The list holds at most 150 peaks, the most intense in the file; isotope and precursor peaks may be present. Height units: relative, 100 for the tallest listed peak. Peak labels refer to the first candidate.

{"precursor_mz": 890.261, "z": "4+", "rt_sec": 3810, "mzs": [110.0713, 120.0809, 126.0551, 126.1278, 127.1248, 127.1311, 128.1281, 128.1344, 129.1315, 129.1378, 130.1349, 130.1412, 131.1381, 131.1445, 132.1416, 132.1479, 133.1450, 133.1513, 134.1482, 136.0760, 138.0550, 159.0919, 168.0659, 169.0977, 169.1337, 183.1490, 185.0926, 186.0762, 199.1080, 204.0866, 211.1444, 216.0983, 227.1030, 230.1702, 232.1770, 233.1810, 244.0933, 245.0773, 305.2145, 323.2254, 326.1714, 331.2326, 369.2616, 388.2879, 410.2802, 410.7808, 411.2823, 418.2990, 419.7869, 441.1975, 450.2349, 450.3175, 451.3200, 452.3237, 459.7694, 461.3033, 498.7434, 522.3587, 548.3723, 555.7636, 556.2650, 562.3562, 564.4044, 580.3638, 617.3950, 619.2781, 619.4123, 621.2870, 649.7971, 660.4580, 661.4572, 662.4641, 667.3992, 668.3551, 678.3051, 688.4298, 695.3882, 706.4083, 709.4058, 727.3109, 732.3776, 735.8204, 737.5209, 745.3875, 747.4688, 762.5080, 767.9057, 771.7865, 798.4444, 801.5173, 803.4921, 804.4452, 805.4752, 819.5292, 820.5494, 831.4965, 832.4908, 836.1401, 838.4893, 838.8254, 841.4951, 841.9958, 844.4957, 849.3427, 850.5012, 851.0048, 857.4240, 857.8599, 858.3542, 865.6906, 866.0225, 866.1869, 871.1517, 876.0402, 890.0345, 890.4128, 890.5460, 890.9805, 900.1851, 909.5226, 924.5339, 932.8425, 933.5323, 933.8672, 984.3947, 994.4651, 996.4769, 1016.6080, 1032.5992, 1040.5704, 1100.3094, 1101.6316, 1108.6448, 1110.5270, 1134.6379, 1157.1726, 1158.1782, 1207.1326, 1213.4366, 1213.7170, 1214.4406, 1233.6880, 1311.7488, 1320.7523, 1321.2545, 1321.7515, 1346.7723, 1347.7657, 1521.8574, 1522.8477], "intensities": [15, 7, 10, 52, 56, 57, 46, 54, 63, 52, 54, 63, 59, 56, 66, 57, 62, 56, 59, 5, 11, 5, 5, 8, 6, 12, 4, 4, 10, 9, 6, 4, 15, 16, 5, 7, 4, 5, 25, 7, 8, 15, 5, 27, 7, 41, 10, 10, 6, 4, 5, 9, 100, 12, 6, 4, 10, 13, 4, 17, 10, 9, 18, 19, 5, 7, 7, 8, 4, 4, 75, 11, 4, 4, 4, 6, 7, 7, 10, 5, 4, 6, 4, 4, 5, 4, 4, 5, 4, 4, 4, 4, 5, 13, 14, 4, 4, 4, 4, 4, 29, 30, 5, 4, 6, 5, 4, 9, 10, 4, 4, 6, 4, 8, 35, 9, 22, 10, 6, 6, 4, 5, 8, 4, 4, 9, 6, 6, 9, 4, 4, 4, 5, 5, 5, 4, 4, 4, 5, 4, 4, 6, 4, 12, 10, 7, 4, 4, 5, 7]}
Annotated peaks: 451.3200 -> y1 +K(+304.21) | 564.4044 -> y2 +I | 661.4572 -> y3 +P | 331.2326 -> y3^2 | 762.5080 -> y4 +T | 819.5292 -> y5 +G | 1108.6448 -> y18^2 | 1158.1782 -> y19^2 +V | 805.4752 -> y20^3 +V | 1320.7523 -> y22^2 +PE | 737.5209 -> b1 +(+304.21)-K(+304.21) | 369.2616 -> b1^2 | 459.7694 -> b2^2 +T(+79.97) | 804.4452 -> b16^3 | 871.1517 -> b18^3 +IS | 932.8425 -> b20^3 +QG | 801.5173 -> y5-H2O | 1016.6080 -> y7-H2O | 1311.7488 -> y22-H2O^2 | 820.5494 -> b2-H3PO4 | 410.7808 -> b2-H3PO4^2 | 1157.1726 -> b16-H3PO4^2 | 1213.7170 -> b17-H3PO4^2 | 326.1714 -> int(PEV) | 305.2145 -> whole tag | 126.1278 -> tag reporter | 127.1248 -> tag reporter | 127.1311 -> tag reporter | 128.1281 -> tag reporter | 128.1344 -> tag reporter | 129.1315 -> tag reporter | 129.1378 -> tag reporter | 130.1349 -> tag reporter | 130.1412 -> tag reporter | 131.1381 -> tag reporter | 131.1445 -> tag reporter | 132.1416 -> tag reporter | 132.1479 -> tag reporter | 133.1450 -> tag reporter | 133.1513 -> tag reporter | 134.1482 -> tag reporter | 411.2823 -> b2-H3PO4^2 13C | 452.3237 -> y1 13C | 662.4641 -> y3 13C | 1321.2545 -> y22^2 13C | 1321.7515 -> y22^2 13C2
Plausible peptides:
1) (+304.21)-K(+304.21)T(+79.97)PEVVQSTRPIIEGSISQGTPIK(+304.21), very high, 99%
Formula: C136[13C]21H269N34[15N]6O49P
Calculated mass: 3557.0051 Da
Backbone bonds with an ion: 12 of 23
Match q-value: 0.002
Protein's organism: Homo sapiens
Precursor neutral mass: 3557.015 Da
Order not fixed by the main ion series: P3-E4, Q7-S16, I17-S18

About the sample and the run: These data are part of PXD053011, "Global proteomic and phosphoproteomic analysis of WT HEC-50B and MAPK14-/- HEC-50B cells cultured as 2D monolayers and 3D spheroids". Species: Homo sapiens. Sample conditions: strain: HEC-50B; material: cells; time: 12 days culture; extract: phosphopeptides (Fe-NTA enrichment); mixed conditions: wild type and MAPK14 knockout, 2D monolayer and 3D spheroid; fraction: 4. The digest was prepared with trypsin. MS instrument: Orbitrap Exploris 480 | fragmentation: HCD.